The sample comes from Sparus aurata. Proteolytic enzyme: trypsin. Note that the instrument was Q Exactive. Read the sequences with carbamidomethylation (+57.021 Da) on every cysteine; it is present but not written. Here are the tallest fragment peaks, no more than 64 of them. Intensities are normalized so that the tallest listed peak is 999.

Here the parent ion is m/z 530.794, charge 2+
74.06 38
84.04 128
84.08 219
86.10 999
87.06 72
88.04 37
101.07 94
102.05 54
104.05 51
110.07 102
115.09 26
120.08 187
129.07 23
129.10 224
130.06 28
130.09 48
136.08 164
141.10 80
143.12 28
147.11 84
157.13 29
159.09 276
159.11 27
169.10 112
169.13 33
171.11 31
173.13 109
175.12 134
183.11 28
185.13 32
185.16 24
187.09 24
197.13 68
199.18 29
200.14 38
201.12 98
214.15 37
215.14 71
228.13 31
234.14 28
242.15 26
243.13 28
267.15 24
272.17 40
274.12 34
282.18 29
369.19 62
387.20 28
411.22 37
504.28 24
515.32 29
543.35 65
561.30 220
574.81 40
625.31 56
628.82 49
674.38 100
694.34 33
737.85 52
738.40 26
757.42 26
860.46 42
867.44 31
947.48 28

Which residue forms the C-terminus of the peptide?
Residue: arginine (R).

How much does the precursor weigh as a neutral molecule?
That works out to 1059.573 Da: (m/z − 1.00728) × 2.

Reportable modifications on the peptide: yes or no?
No, nothing to report.

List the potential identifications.
LSWLGISER - confident, 99%

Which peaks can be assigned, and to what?
175.12 y(1) +R, 504.28 y(4) +ISE, 561.30 y(5) +G, 674.38 y(6) +L, 860.46 y(7) +W, 947.48 y(8) +S, 201.12 b(2) +LS, 387.20 b(3) +W, 757.42 b(7), 183.11 b(2)-H2O, 369.19 b(3)-H2O, 173.13 a(2), 143.12 internal-LG-CO, 171.11 internal-LG, 274.12 internal-SW, 84.04 imm. E-H2O, 86.10 imm. L/I, 102.05 imm. E, 159.09 imm. W

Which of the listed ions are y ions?
y1, y4, y5, y6, y7 and y8.

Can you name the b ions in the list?
b2, b3 and b7.

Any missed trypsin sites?
None.

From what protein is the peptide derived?
Tubulin-specific chaperone E (tbce, A0A671VGP7), residues 110 to 118.